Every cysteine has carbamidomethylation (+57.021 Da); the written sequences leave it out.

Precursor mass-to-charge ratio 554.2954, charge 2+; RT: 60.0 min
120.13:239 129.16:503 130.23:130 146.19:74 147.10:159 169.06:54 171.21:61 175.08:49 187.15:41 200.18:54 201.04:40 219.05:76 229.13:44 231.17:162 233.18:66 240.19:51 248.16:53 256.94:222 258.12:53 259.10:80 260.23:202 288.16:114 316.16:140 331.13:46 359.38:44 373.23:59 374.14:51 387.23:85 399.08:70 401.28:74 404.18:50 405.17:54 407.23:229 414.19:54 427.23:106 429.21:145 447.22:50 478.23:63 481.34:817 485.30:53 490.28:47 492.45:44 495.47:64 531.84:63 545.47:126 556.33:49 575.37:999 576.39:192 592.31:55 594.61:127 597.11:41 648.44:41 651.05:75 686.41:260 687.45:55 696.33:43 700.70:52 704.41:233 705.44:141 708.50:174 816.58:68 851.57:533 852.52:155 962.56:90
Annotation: 147.10 y1; 260.23 y2; 407.23 y3; 478.23 y4; 575.37 y5; 288.16 y5 2+; 704.41 y6; 851.57 y7; 490.28 y8 2+; 404.18 b4; 686.41 y6-H2O; 962.56 y8-NH3; 481.34 y8-H2O 2+; 240.19 b3-NH3; 387.23 b4-NH3; 229.13 a3; 129.16 b2 or y1-H2O; 545.47 precursor-H2O 2+; 120.13 imm F; 576.39 y5 isotope; 852.52 y7 isotope
Leading candidate: GAQFEPAFLK
How sure: near certain, 99%
Modifications: none | Elemental formula: C53H78N12O14 | Calculated monoisotopic mass: 1106.5760 Da | Precursor mass error: +0.2 ppm | Matched intensity: 61% | Backbone bonds with an ion: 8 of 9 | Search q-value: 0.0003

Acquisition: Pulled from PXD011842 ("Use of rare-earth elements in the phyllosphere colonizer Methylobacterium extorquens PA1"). Sampled organism(s): Methylorubrum extorquens PA1. Sample conditions: strain: PA1; material: bacterial cells. The digesting enzyme was trypsin. Which instrument and fragmentation? Orbitrap Fusion and HCD. Fragment tolerance: 0.5 m/z.